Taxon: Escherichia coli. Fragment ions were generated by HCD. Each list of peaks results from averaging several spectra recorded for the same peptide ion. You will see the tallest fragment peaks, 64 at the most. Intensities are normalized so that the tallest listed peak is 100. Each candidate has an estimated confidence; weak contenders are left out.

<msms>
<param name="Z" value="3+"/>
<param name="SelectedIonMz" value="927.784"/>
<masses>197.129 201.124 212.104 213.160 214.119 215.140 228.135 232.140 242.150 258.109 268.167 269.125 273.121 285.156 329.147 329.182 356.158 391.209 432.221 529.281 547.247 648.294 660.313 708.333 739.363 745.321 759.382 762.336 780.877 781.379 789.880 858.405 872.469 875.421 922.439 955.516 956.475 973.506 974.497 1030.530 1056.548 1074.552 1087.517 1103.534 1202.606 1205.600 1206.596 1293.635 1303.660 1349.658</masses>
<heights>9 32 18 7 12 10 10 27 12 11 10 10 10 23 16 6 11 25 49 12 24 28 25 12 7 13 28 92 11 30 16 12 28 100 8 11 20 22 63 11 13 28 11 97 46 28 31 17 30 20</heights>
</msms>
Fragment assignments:
m/z 232.14: y2
m/z 432.22: y4
m/z 547.25: y5
m/z 648.29: y6
m/z 762.34: y7
m/z 875.42: y8
m/z 974.50: y9
m/z 1103.53: y10
m/z 1202.61: y11
m/z 1303.66: y12
m/z 391.21: b3
m/z 660.31: b6
m/z 759.38: b7
m/z 872.47: b8
m/z 973.51: b9
m/z 1074.55: b10
m/z 1205.60: b11
m/z 1349.66: b13
m/z 745.32: y7-NH3
m/z 858.41: y8-NH3
m/z 708.33: y13-NH3++
m/z 955.52: b9-H2O
m/z 956.48: b9-NH3
m/z 1056.55: b10-H2O
m/z 529.28: b10-NH3++
m/z 781.38: b15-H2O++
m/z 197.13: internal LT-H2O
m/z 201.12: internal TV
m/z 213.16: internal VL
m/z 215.14: internal LT
m/z 228.14: internal LN
m/z 258.11: internal AEG
m/z 329.18: internal LNT
m/z 1206.60: b11 M+1
First choice: AYRPGDVLTTMSGQ[Deamidated]TVEVLNTDAEGR (99%)
Modified residues: deamidation on Q14; Molecular formula: C116H189N33O44S; Explained intensity: 83%; Cleavages seen: 18 of 25; Protein's organism: Escherichia coli